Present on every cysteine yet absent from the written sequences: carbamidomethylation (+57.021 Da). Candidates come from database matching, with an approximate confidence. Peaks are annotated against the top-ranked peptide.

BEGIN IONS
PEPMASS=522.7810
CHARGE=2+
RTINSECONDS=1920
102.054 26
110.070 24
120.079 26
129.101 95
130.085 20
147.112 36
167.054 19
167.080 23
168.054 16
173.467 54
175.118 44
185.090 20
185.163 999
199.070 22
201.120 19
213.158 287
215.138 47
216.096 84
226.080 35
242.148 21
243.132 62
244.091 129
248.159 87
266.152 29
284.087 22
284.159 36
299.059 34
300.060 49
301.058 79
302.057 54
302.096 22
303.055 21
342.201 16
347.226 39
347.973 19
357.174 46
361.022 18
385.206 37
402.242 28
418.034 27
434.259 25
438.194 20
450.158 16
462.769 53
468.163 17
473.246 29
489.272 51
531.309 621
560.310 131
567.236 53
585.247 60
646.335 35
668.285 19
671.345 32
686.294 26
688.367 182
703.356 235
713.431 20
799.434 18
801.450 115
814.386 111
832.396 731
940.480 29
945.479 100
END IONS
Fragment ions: 102.054 imm E; 129.101 y1-H2O; 130.085 y1-NH3; 147.112 y1; 167.080 int PS-H2O; 185.090 int PS; 185.163 a2; 201.120 int VT; 213.158 b2; 215.138 int IE-CO; 243.132 int IE; 248.159 y2; 284.087 int EGD-H2O; 284.159 int PSV; 302.096 int EGD; 342.201 b3; 347.226 y3; 385.206 int PSVT; 434.259 y4; 473.246 y9^2; 531.309 y5; 646.335 y6; 703.356 y7; 814.386 y8-H2O; 832.396 y8; 945.479 y9
Best hit: VIEGDPSVTK
Assignment confidence: secure, 99%
Monoisotopic mass: 1043.5499 Da | Intensity explained: 69% | Bonds covered: 9 of 9 | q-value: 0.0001 | Observed mass: 1043.547 Da | Residues whose order the peaks leave open: none

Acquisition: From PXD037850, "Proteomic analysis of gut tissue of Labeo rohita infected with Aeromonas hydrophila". The biological material was derived from Labeo rohita. Sample conditions: material: intestine tissue; treatment: vehicle (PBS injection); time: 48 hours post infection. Protease for the digest: trypsin. Note that the data were acquired on Orbitrap Fusion with HCD fragmentation.